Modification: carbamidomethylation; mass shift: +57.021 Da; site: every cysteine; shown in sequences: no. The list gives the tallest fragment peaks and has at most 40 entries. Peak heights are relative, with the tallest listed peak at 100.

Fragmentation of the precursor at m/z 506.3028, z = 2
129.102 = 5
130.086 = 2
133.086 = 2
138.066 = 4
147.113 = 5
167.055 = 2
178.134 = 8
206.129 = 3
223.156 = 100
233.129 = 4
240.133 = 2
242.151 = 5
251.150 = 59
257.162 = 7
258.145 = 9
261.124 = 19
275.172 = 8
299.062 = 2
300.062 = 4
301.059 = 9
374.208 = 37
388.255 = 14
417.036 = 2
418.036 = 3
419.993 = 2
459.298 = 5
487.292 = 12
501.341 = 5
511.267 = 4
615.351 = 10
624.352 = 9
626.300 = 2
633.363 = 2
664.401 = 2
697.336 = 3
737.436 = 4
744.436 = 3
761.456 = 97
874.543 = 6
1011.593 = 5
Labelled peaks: y1 147.113, y2 275.172, y3 388.255, y4 501.341, y5 664.401, y6 761.456, y7 874.543, b2 251.150, b4 511.267, b5 624.352, b6 737.436, y1-H2O 129.102, y1-NH3 130.086, y2-H2O 257.162, y2-NH3 258.145, y6-NH3 744.436, a2 223.156, precursor 1011.593, int PY-CO 233.129, int IQ 242.151, int PY 261.124, int IPY 374.208, int IPYI 487.292, int PYIIQ 615.351
Peptide candidates:
1. HIPYIIQK: confident
PTMs: none; Formula: C49H78N12O11; Calculated monoisotopic mass: 1010.5913 Da; Bonds covered: 7 of 7; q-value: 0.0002; Protein's organism: Trichoplusia ni; Order not shown by the fragments: none

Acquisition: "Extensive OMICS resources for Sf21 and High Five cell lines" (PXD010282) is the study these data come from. The study covers Spodoptera frugiperda and Trichoplusia ni. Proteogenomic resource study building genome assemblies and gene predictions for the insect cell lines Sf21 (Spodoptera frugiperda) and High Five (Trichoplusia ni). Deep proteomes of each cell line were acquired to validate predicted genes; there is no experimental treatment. Recorded for this sample: strain: High Five; material: cells; extract: tryptic peptides, high pH reversed-phase prefractionated; method: MaxQuant Andromeda peak list, HCD FTMS. Peptides were generated by digestion with trypsin. The software merged each recognised isotope cluster into one peak at charge 1.